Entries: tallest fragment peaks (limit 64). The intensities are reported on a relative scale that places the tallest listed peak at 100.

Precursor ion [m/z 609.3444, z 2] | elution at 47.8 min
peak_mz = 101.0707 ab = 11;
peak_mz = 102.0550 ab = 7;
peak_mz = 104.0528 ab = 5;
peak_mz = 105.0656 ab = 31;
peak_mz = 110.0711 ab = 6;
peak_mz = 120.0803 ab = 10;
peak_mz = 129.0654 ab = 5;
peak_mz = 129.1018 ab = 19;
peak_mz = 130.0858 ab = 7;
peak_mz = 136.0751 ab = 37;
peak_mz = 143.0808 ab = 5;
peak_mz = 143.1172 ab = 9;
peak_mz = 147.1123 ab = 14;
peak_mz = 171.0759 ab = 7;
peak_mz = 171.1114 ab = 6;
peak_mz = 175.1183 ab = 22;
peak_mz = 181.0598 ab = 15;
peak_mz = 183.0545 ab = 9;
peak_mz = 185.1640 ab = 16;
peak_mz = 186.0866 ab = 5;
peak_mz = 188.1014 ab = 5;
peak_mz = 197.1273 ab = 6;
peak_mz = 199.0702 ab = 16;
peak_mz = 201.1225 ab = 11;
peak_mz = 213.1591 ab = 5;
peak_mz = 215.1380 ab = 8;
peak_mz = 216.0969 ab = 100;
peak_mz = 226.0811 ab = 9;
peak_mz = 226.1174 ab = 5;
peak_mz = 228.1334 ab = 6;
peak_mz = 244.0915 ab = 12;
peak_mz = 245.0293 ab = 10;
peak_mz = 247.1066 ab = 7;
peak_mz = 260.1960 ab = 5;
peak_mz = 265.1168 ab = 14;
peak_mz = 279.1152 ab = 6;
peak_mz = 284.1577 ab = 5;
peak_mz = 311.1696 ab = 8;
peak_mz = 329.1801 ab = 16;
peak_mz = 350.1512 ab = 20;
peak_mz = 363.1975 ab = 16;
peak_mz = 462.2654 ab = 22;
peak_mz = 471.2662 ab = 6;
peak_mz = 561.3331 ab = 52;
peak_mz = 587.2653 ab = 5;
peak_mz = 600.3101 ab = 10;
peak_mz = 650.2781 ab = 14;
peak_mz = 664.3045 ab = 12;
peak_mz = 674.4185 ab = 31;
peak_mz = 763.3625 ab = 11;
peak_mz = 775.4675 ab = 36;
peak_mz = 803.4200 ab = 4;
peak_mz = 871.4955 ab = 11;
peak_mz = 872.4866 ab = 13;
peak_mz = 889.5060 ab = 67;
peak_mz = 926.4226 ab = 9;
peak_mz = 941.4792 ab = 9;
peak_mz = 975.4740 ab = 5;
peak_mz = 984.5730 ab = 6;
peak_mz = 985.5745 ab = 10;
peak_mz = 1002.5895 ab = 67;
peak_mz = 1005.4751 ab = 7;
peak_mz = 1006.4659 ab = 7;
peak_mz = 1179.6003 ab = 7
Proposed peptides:
1) SQLNTIVVSTR (prob. 99%)
Mods: none; Formula: C51H92N16O18; Theoretical neutral mass: 1216.6776 Da; Precursor error: -2.7 ppm; Intensity explained: 56%; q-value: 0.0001; Protein: Regulator of nucleoside diphosphate kinase (VC_A0607, Q9KLY4); Species: Vibrio cholerae; Measured neutral mass: 1216.674 Da; Residues whose order the peaks leave open: S1-Q2, S9-T10
Assigned peaks: 101.0707 Q immonium | 175.1183 y1 | 185.1640 int IV-28 | 188.1014 a2 | 197.1273 int TI-18 | 199.0702 b2-17 | 213.1591 int IV | 215.1380 int TI | 216.0969 b2 | 228.1334 int LN | 311.1696 b3-18 | 329.1801 b3 | 363.1975 y3 | 462.2654 y4 | 561.3331 y5 | 674.4185 y6 | 775.4675 y7 | 871.4955 y8-18 | 872.4866 y8-17 | 889.5060 y8 | 984.5730 y9-18 | 1002.5895 y9

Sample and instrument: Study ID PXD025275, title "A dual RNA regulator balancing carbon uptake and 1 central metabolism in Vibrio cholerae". Source species: Vibrio cholerae O1 biovar El Tor str. N16961. The sample: material: cell lysate immunoprecipitate; genotype: wild type with SPA-tagged vcdP over-expression plasmid; treatment: anti-FLAG pull-down; medium: LB; time: mid-log phase. The proteins underwent trypsin digestion. MS instrument: Q Exactive Plus | fragmentation: HCD.